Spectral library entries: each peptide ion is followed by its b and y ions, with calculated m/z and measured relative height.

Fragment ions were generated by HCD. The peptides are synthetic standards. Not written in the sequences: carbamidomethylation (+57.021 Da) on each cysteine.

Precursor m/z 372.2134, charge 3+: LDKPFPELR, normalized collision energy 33
175.119;337 [y1]
209.126;8 [y3++]
229.118;24 [b2]
257.653;131 [y4++]
288.203;626 [y2]
357.213;34 [b3]
379.713;32 [y6++]
417.246;245 [y3]
443.761;10 [y7++]
454.266;57 [b4]
514.298;880 [y4]
601.334;28 [b5]
661.367;180 [y5]
758.420;999 [y6]

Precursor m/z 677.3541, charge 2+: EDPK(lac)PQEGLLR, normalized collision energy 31
175.119;70 [y1]
245.077;79 [b2]
288.203;18 [y2]
320.153;4 [b5++]
358.208;2 [y6++]
406.735;78 [y7++]
448.703;2 [b7++]
458.309;47 [y4]
477.214;6 [b8++]
506.793;21 [y8++]
542.246;37 [b4]
555.319;363 [y9++]
587.351;37 [y5]
612.833;5 [y10++]
715.410;11 [y6]
812.462;999 [y7]
953.421;1 [b8]
1012.579;36 [y8]
1109.631;63 [y9]

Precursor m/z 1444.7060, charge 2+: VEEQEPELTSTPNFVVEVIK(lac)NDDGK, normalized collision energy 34
147.113;36 [y1]
204.134;186 [y2]
229.118;447 [b2]
319.161;181 [y3]
358.161;196 [b3]
434.188;227 [y4]
486.219;227 [b4]
548.231;560 [y5]
615.262;349 [b5]
712.315;49 [b6]
748.347;999 [y6]
841.357;99 [b7]
861.431;706 [y7]
954.441;129 [b8]
960.500;423 [y8]
1055.489;80 [b9]
1089.542;444 [y9]
1188.611;453 [y10]
1243.569;52 [b11]
1287.679;196 [y11]
1434.747;105 [y12]
1645.843;589 [y14]
1746.891;124 [y15]
1833.923;127 [y16]
1934.971;94 [y17]

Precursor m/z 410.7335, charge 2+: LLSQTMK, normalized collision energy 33
147.113;245 [y1]
227.175;107 [b2]
278.153;252 [y2]
379.201;421 [y3]
507.260;72 [y4]
594.292;999 [y5]
707.376;380 [y6]

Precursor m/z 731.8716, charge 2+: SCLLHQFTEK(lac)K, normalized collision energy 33
147.113;364 [y1]
347.229;999 [y2]
476.271;113 [y3]
495.256;342 [y7++]
551.798;69 [y8++]
577.319;188 [y4]
608.340;108 [y9++]
724.388;426 [y5]
852.446;467 [y6]
989.505;978 [y7]
1102.589;442 [y8]
1215.673;202 [y9]

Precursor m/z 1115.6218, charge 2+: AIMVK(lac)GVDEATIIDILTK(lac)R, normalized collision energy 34
175.119;393 [y1]
185.128;864 [b2]
316.169;712 [b3]
375.235;145 [y2]
415.237;128 [b4]
476.283;239 [y3]
589.367;261 [y4]
615.353;39 [b5]
672.375;39 [b6]
702.451;999 [y5]
817.478;291 [y6]
886.470;27 [b8]
930.562;287 [y7]
1043.646;154 [y8]
1144.694;309 [y9]
1215.731;277 [y10]
1344.773;240 [y11]
1459.800;347 [y12]
1558.869;102 [y13]
1615.890;418 [y14]
1816.006;87 [y15]

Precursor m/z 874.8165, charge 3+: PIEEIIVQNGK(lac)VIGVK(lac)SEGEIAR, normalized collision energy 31
175.119;999 [y1]
211.144;789 [b2]
246.156;222 [y2]
340.187;620 [b3]
359.240;166 [y3]
381.193;36 [y7++]
469.229;758 [b4]
481.251;215 [y8++]
488.283;25 [y4]
545.304;168 [y5]
582.313;636 [b5]
615.838;309 [y11++]
647.356;186 [b11++]
674.347;144 [y6]
695.397;493 [b6]
753.432;15 [b13++]
761.379;767 [y7]
794.466;250 [b7]
831.477;91 [b15++]
914.992;72 [y16++]
922.524;180 [b8]
961.495;683 [y8]
964.526;24 [y17++]
1036.567;167 [b9]
1039.573;119 [b18++]
1060.563;136 [y9]
1093.589;155 [b10]
1117.585;897 [y10]
1189.147;58 [b21++]
1230.669;296 [y11]
1293.705;87 [b11]
1329.737;270 [y12]
1529.853;12 [y13]

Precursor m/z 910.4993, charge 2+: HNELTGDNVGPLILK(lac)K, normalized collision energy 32
147.113;797 [y1]
252.109;999 [b2]
347.229;927 [y2]
381.152;397 [b3]
460.313;344 [y3]
494.236;523 [b4]
567.762;138 [b11++]
573.397;153 [y4]
624.304;207 [b12++]
680.846;103 [b13++]
686.481;39 [y5]
737.388;16 [b14++]
767.332;285 [b7]
783.534;55 [y6]
840.555;102 [y7]
881.375;277 [b8]
939.624;85 [y8]
980.443;293 [b9]
1037.465;252 [b10]
1053.667;117 [y9]
1225.715;271 [y11]
1247.601;315 [b12]
1326.763;197 [y12]
1360.686;15 [b13]
1439.847;78 [y13]
1473.770;48 [b14]
1568.889;53 [y14]
1682.932;106 [y15]

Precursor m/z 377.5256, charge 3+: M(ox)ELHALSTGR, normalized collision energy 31
167.098;22 [y3++]
175.119;109 [y1]
210.614;39 [y4++]
232.140;300 [y2]
264.118;72 [b4++]
267.156;23 [y5++]
277.085;20 [b2]
302.674;14 [y6++]
333.188;320 [y3]
371.204;195 [y7++]
390.169;68 [b3]
420.220;999 [y4]
427.746;50 [y8++]
450.218;1 [b8++]
492.267;52 [y9++]
527.228;64 [b4]
533.304;273 [y5]
598.265;42 [b5]
604.341;216 [y6]
711.349;5 [b6]
741.400;15 [y7]
798.381;1 [b7]

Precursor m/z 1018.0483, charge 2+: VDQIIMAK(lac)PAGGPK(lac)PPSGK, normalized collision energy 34
147.113;31 [y1]
204.134;20 [y2]
215.103;38 [b2]
343.161;364 [b3]
388.219;93 [y4]
456.245;132 [b4]
485.272;999 [y5]
532.790;21 [y11++]
569.329;39 [b5]
700.370;30 [b6]
771.407;23 [b7]
782.441;67 [y7]
839.462;73 [y8]
896.484;78 [y9]
967.521;27 [y10]
968.514;22 [y18++]
971.523;16 [b8]
1064.573;839 [y11]
1264.690;153 [y12]
1335.727;92 [y13]
1466.767;85 [y14]
1579.851;44 [y15]

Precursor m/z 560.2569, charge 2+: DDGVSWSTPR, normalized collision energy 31
175.119;178 [y1]
231.061;250 [b2]
272.172;105 [y2]
288.083;478 [b3]
373.219;43 [y3]
387.151;61 [b4]
460.251;240 [y4]
474.183;7 [b5]
502.743;7 [y9++]
646.331;237 [y5]
660.262;2 [b6]
733.363;999 [y6]
832.431;42 [y7]
889.453;119 [y8]

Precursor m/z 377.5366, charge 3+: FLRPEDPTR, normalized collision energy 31
175.119;219 [y1]
187.113;165 [y3++]
209.134;29 [b3++]
244.627;10 [y4++]
257.660;5 [b4++]
261.160;61 [b2]
276.167;81 [y2]
322.182;34 [b5++]
357.674;66 [y6++]
373.219;999 [y3]
379.695;29 [b6++]
417.261;91 [b3]
428.222;21 [b7++]
435.725;522 [y7++]
488.246;93 [y4]
492.267;866 [y8++]
514.314;1 [b4]
617.289;14 [y5]
643.356;53 [b5]
714.342;97 [y6]
758.383;93 [b6]